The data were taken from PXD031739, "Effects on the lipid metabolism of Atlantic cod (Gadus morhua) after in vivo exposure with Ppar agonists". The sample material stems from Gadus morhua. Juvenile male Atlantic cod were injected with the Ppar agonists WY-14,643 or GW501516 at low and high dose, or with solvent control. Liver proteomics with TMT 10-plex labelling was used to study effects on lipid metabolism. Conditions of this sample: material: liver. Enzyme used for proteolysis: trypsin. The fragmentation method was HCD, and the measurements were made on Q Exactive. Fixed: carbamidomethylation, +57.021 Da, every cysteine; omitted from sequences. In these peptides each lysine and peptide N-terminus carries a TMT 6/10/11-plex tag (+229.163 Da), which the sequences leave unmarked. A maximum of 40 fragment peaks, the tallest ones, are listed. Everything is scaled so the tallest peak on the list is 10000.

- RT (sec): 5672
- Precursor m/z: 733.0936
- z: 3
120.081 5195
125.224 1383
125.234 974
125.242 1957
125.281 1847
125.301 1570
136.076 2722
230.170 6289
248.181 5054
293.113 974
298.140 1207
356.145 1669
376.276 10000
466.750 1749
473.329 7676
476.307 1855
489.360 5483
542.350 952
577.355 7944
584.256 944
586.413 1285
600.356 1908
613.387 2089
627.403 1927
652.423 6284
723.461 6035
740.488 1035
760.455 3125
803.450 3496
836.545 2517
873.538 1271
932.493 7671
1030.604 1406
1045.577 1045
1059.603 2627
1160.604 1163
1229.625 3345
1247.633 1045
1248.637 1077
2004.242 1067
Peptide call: QLAAFLEGFYEIIPK, very strong
Molecular formula: C101[13C]8H167N19[15N]2O26 | Precursor error: -0.5 ppm | Explained intensity: 36% | From protein: E3 ubiquitin-protein ligase HUWE1 (HUWE1, A0A8C5BHZ0) | Precursor neutral mass: 2196.259 Da
Fragment annotation: y1 +K = 376.276; y2 +P = 473.329; y3 +I = 586.413; b3 +QLA = 542.350; b4 +A = 613.387; b5 +F = 760.455; b6 +L = 873.538; b8 +EG = 1059.603; F immonium = 120.081; Y immonium = 136.076; tag ion = 230.170
Probable co-eluting peptide: FVTPEELDSLIAYLK, 3+, precursor 732.76. Ions: b2 = 476.307; y2 = 489.360; b3 = 577.355; y3 = 652.423; y4 = 723.461; b5 = 803.450; y5 = 836.545; b6 = 932.493; b7 = 1045.577; b8 = 1160.604; b9 = 1247.633